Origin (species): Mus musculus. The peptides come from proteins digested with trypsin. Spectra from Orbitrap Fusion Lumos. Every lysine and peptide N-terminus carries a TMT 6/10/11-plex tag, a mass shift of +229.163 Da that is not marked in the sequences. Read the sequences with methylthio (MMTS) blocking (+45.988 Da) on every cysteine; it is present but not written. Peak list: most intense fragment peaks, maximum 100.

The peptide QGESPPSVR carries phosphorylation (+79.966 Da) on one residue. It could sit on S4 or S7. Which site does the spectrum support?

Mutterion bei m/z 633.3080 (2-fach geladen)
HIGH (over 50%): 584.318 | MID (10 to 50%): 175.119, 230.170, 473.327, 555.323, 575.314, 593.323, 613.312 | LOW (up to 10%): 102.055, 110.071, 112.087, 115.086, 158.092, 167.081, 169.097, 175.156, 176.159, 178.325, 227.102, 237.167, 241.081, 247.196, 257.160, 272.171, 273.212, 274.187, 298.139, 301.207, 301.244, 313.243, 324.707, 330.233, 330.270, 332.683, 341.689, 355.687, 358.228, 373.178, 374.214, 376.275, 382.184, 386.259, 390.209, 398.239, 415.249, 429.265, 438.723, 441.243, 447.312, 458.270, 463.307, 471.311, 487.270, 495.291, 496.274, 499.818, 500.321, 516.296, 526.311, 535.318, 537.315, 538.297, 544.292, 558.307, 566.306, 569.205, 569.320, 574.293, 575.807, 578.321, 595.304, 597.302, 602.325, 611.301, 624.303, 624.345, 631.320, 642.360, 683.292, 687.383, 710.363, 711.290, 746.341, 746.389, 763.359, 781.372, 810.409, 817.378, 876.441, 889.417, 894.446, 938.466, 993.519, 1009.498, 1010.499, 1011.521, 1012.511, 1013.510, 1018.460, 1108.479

S4 is the site: QGES(ph)PPSVR. With the modification on S4 there is a fit to y_4 at 458.270, y_5 at 555.323 and b_4 at 711.290; with it on S7 there is not.

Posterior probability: 99%
Fragment annotation: 102.055 is imm E; 112.087 is imm R-NH3; 158.092 is y_1-NH3; 175.119 is y_1; 230.170 is cleaved tag; 257.160 is y_2-NH3; 274.187 is y_2; 330.233 is a_1; 358.228 is b_1; 415.249 is b_2; 441.243 is y_4-NH3; 458.270 is y_4; 516.296 is a_3; 537.315 is y_5-H2O; 538.297 is y_5-NH3; 544.292 is b_3; 555.323 is y_5; 584.318 is precursor-H3PO4++; 613.312 is b_4-H3PO4; 624.303 is precursor-H2O++; 624.345 is y_6-H3PO4; 683.292 is a_4; 710.363 is b_5-H3PO4; 711.290 is b_4; 810.409 is y_8-H3PO4; 894.446 is b_7-H3PO4; 993.519 is b_8-H3PO4